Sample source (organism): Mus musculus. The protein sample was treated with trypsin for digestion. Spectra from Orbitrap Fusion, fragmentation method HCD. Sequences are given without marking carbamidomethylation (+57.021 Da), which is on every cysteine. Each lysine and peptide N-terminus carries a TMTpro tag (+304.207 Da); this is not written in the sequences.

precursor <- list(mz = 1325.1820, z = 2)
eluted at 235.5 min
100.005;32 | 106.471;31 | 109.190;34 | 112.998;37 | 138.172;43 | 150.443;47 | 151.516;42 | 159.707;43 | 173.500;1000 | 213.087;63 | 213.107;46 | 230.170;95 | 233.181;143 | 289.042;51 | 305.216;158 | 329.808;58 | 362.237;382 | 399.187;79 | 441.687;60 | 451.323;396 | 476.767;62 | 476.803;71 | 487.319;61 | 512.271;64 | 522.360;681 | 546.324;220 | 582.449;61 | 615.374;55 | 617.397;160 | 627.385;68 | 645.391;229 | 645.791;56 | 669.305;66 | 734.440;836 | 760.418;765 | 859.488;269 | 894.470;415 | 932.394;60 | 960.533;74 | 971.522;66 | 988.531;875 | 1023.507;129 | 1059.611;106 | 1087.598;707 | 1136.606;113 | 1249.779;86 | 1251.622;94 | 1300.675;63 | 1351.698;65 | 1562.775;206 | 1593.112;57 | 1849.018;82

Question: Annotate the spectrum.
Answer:
451.323	y1 +K
522.360	y2 +A
734.440	y4 +PD
894.470	y5 +C
1023.507	y6 +E
1136.606	y7 +L
1251.622	y8 +D
1562.775	y11 +PDV
362.237	b1 +G
546.324	b3 +PS
645.391	b4 +V
760.418	b5 +D
859.488	b6 +V
988.531	b7 +E
1087.598	b8 +V
627.385	b4-H2O
617.397	a4
960.533	a7
1059.611	a8
213.087	internal-PD
399.187	internal-PSVD
305.216	cleaved tag

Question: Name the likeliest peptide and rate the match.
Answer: GPSVDVEVPDVDLECPDAK [99%]

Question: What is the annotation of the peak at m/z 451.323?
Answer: The signal at m/z 451.323 corresponds to y1, namely the last residue (K), charge 1+.

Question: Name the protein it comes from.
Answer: AHNAK nucleoprotein (Ahnak, E9Q616), residues 1998 to 2016.

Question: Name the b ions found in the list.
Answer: b1, b3, b4, b5, b6, b7 and b8.

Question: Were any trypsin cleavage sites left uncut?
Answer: Missed cleavages: none.